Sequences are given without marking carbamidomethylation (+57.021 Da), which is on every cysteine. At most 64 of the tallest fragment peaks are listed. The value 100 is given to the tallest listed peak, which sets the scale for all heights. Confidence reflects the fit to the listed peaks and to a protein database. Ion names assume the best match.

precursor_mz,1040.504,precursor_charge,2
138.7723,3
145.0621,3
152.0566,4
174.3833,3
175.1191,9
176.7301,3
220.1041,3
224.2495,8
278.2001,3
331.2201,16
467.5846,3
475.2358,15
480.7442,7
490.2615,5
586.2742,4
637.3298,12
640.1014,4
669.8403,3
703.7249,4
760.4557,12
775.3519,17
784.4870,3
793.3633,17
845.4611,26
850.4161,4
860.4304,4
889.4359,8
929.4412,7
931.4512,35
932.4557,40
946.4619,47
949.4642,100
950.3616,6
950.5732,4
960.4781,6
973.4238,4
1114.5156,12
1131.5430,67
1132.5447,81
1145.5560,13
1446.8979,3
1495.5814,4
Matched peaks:
175.12	y1
331.22	y2
949.46	y7
1131.54	b11
931.45	y7-H2O
932.46	y7-NH3
946.46	y16-H2O++
1114.52	b11-NH3
1132.54	b11 isotope
Candidate: AVSETSDELAKWYGPDRR
How sure: 0.60
Alternatives: anything else (0.40)
Measured neutral mass: 2078.993 Da

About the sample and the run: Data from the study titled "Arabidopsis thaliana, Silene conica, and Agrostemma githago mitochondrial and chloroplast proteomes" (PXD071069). Recorded for this sample: organism: Arabidopsis thaliana; strain: Col-0; material: purified chloroplasts from rosette leaves; time: about 9 weeks after sowing; medium: potting mix, short day (10 h light); extract: PreOmics iST lysis, S-trap tryptic digest. Protein cleavage by trypsin. Fragment spectra were generated by HCD and measured on Q Exactive HF.